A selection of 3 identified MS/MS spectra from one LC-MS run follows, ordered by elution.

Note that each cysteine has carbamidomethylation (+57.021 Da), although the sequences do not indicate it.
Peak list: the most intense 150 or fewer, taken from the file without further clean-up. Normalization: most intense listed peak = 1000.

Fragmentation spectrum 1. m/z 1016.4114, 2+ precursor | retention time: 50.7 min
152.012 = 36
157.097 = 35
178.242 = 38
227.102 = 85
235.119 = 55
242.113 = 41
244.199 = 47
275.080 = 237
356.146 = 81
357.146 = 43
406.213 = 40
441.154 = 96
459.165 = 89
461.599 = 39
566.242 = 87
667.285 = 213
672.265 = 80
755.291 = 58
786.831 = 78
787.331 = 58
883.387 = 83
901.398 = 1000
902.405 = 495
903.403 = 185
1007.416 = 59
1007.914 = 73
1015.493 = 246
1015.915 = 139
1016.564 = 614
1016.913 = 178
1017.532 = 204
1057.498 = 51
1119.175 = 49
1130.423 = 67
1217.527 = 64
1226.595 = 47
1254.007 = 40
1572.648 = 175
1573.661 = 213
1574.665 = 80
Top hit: CGGPSPEECGVPHTCCVK as its M+1 isotope
Conf.: 90%
Runners-up: n/a
Annotated peaks: internal-GV 157.097 | internal-PE 227.102 | internal-PH 235.119 | internal-GPS 242.113 | b3 275.080 | internal-PEE 356.146 | internal-PEE M+1 357.146 | y3 406.213 | b5-H2O 441.154 | b5 459.165 | y4 566.242 | y5 667.285 | internal-PEECGV 672.265 | internal-PHTCCV 755.291 | y13^2+ 786.831 | y13^2+ M+1 787.331 | y7-H2O 883.387 | y7 901.398 | y7 M+1 902.405 | y7 M+2 903.403 | precursor^2+ 1015.915 | y9 1057.498 | b11 1130.423 | y10 1217.527 | y13 1572.648 | y13 M+1 1573.661 | y13 M+2 1574.665

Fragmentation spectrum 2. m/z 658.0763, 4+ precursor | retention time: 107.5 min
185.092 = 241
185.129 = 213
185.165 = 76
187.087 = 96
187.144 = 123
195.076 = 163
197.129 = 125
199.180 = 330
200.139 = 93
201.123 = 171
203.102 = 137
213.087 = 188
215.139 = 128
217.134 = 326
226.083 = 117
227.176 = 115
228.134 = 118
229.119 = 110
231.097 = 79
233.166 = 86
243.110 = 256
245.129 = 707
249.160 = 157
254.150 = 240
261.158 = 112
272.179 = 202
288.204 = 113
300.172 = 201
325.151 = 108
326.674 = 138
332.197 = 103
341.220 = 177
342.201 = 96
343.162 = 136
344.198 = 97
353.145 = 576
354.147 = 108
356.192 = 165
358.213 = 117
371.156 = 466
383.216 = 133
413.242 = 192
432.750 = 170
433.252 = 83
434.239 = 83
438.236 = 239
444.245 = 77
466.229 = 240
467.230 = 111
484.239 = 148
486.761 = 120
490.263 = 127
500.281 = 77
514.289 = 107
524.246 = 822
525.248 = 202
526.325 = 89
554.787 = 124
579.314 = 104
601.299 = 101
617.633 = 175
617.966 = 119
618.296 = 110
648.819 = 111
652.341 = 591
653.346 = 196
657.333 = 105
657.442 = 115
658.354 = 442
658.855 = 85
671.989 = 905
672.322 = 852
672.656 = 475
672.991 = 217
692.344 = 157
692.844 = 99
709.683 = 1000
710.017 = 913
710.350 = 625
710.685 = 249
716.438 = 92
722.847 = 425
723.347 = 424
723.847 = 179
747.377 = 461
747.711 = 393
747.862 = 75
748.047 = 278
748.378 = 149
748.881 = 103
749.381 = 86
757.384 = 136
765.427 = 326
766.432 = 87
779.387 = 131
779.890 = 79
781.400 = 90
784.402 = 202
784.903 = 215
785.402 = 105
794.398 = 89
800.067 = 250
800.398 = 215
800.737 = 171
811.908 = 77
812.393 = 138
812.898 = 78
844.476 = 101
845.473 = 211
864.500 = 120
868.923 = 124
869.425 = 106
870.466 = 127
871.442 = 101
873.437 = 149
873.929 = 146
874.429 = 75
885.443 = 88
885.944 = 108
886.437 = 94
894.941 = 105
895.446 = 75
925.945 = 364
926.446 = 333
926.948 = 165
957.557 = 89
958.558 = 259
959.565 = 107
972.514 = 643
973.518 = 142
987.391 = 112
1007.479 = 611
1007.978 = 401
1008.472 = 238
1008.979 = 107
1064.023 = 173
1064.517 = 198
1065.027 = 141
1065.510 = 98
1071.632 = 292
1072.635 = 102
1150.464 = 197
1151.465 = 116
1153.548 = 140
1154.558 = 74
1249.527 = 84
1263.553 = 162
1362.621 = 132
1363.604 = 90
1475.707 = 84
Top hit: ETGTLLYNLERDDEDVLKGYER as its M+1 isotope
Conf.: 99%
Runners-up: n/a
Annotated peaks: a2 203.102 | b2-H2O 213.087 | b2 231.097 | y5^2+ 326.674 | b4-H2O 371.156 | y6^2+ 383.216 | y7^2+ 432.750 | y7^2+ M+1 433.252 | b5-H2O 484.239 | y8^2+ 490.263 | y4 524.246 | y4 M+1 525.248 | y9^2+ 554.787 | y15^3+ 617.633 | y15^3+ M+1 617.966 | y15^3+ M+2 618.296 | y5 652.341 | y5 M+1 653.346 | y16^3+ 671.989 | y16^3+ M+1 672.322 | y16^3+ M+2 672.656 | y16^3+ M+3 672.991 | y17^3+ 709.683 | y17^3+ M+1 710.017 | y17^3+ M+2 710.350 | y17^3+ M+3 710.685 | y18^3+ 747.377 | y18^3+ M+1 747.711 | y12^2+ 747.862 | y18^3+ M+2 748.047 | y18^3+ M+3 748.378 | y6 765.427 | y6 M+1 766.432 | y20^3+ 800.067 | y20^3+ M+1 800.398 | y20^3+ M+2 800.737 | y7 864.500 | y14^2+ 868.923 | y14^2+ M+1 869.425 | y15^2+ 925.945 | y15^2+ M+1 926.446 | y15^2+ M+2 926.948 | y16^2+ 1007.479 | y16^2+ M+1 1007.978 | y16^2+ M+2 1008.472 | y16^2+ M+3 1008.979 | y17^2+ 1064.023 | y17^2+ M+1 1064.517 | y17^2+ M+2 1065.027

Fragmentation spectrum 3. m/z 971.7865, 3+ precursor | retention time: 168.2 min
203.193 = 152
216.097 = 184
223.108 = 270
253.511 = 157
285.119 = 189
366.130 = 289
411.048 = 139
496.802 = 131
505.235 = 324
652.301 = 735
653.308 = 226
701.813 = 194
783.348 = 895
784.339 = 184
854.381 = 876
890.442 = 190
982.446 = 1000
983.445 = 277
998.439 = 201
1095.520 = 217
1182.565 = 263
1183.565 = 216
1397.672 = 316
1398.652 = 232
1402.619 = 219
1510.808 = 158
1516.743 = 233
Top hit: SYDLFDKEFQEISQSLQAMFSNER as its M+1 isotope
Conf.: 90%
Runners-up: n/a
Annotated peaks: internal-SQ 216.097 | a2 223.108 | b3 366.130 | y4 505.235 | y5 652.301 | y5 M+1 653.308 | b11^2+ 701.813 | y6 783.348 | y7 854.381 | y8 982.446 | y8 M+1 983.445 | b8 998.439 | y9 1095.520 | y10 1182.565 | y10 M+1 1183.565 | y12 1397.672 | b11 1402.619

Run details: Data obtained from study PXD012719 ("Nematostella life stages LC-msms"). This sample is of Nematostella vectensis origin. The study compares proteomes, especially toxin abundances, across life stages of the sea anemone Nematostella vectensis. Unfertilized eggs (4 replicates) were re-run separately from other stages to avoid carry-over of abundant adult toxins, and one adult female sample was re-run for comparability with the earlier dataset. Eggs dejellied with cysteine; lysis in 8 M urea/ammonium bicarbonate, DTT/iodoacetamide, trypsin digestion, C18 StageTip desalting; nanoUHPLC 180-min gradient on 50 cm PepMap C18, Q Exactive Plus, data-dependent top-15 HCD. Protease for the digest: trypsin. Fragmentation | HCD.